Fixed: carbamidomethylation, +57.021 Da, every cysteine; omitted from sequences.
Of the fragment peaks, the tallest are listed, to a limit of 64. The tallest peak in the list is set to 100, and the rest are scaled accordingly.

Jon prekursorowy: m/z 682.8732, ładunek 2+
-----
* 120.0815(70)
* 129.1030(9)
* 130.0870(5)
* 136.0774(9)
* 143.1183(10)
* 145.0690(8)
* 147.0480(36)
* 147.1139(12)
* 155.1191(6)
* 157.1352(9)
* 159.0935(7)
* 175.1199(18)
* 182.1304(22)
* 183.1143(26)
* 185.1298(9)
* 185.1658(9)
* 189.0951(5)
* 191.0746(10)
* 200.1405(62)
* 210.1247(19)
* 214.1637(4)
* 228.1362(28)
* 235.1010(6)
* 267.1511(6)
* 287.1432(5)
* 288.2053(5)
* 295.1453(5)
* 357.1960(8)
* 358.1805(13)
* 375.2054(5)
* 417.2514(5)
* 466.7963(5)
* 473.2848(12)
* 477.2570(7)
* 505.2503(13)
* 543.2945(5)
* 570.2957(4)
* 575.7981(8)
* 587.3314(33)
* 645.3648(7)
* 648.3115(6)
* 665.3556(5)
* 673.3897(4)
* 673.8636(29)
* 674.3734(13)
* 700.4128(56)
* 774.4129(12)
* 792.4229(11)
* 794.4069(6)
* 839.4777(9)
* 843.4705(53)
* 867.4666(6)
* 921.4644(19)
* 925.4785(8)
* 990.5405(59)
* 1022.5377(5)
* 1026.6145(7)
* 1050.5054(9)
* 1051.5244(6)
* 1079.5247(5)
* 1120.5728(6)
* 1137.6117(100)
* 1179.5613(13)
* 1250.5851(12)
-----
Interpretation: QVFFE[+14.0157]LNGQLR (probable, 90%)
Theoretical neutral mass: 1363.7248 Da
Intensity explained: 61%
Bonds covered: 8 of 10
Protein match: Pyruvate carboxylase, mitochondrial (PC, P11498)
Position in protein: 1075-1085
Observed mass: 1363.732 Da
Explained peaks: 1137.6117 is y9, 120.0815 is F immonium, 200.1405 is a2, 990.5405 is y8, 700.4128 is y6, 843.4705 is y7, 587.3314 is y5, 673.8636 is precursor-H2O++, 228.1362 is b2, 210.1247 is b2-H2O, 175.1199 is y1, 505.2503 is b4-NH3, 358.1805 is b3-NH3, 473.2848 is y4, 357.1960 is b3-H2O, 267.1511 is FF-CO internal, 1120.5728 is y9-NH3, 648.3115 is b5-NH3, 375.2054 is b3, 295.1453 is FF internal, 288.2053 is y2, 570.2957 is y5-NH3

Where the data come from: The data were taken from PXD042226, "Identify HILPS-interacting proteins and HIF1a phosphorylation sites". The sample analysed here came from Homo sapiens. The protease here was trypsin. Measured on Q Exactive (HCD).